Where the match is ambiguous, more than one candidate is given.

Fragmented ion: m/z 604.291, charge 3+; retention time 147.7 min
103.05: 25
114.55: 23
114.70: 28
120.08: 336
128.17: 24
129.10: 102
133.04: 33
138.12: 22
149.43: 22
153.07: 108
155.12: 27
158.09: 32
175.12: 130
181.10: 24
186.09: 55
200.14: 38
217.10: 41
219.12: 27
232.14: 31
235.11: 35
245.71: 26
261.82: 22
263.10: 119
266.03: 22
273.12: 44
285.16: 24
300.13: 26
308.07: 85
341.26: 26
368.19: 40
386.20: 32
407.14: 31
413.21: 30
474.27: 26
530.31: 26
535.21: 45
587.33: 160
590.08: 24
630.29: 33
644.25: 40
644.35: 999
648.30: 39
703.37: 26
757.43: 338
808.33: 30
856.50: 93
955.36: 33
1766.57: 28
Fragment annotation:
- y1 +R, 175.12
- y2 +G, 232.14
- y5 +ANL, 530.31
- y6 +G, 587.33
- y7 +G, 644.35
- y8 +I, 757.43
- y9 +V, 856.50
- b2 +FD, 263.10
- b5 +TGN, 535.21
- b6 +L, 648.30
- b7 +C(+57.02), 808.33
- b8 +M(+15.99), 955.36
- y1-NH3, 158.09
- b6-H2O, 630.29
- a2, 235.11
- int AN, 186.09
- int TGN, 273.12
- int GNL, 285.16
- int GGAN, 300.13
- int C(+57.02)M(+15.99), 308.07
- int TGNL, 386.20
- int C(+57.02)M(+15.99)V, 407.14
- imm. F, 120.08
- imm. C(cam), 133.04
Possible identities:
1) FDTGNLC(+57.02)M(+15.99)VIGGANLGR [99%]
Modified residues: carbamidomethylation on C7 and oxidation on M8 | Elemental formula: C75H123N23O25S2 | Cleavages seen: 11 of 16 | Protein: Small ribosomal subunit protein eS4, Y isoform 1 (RPS4Y1, P22090) | Species: Homo sapiens | Order not fixed by the main ion series: F1-D2, T3-N5, A13-L15

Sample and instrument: This one is from Homo sapiens. Digestion protease: trypsin. Note that fragmentation was by HCD.